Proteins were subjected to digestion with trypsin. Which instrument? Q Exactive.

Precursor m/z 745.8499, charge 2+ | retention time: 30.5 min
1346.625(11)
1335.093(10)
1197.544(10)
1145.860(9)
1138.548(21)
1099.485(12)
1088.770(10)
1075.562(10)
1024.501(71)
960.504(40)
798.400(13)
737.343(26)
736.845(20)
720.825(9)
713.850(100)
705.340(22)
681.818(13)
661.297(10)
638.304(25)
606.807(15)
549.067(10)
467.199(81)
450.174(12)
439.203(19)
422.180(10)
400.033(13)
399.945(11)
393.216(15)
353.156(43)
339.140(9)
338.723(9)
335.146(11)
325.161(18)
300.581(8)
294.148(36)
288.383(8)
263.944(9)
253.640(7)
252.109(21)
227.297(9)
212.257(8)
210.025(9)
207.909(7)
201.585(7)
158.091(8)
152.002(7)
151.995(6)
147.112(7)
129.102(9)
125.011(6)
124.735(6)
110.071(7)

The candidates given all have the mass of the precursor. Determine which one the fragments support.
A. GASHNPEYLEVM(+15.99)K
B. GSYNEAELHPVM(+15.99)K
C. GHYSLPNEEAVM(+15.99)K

Select A (GASHNPEYLEVM(+15.99)K).

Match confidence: very high, 99%
Annotation:
713.850	p-CH4SO^2+
467.199	b5
1024.501	y8
353.156	b4
960.504	y8-CH4SO
294.148	y2
737.343	p-NH3^2+
638.304	y10^2+
252.109	int HN
1138.548	y9
736.845	p-H2O^2+
439.203	a5
325.161	a4
393.216	y3
681.818	y11^2+
798.400	y6
450.174	b5-NH3
335.146	b4-H2O
1197.544	b11
339.140	int SHN
129.102	y1-H2O
147.112	y1
110.071	imm. H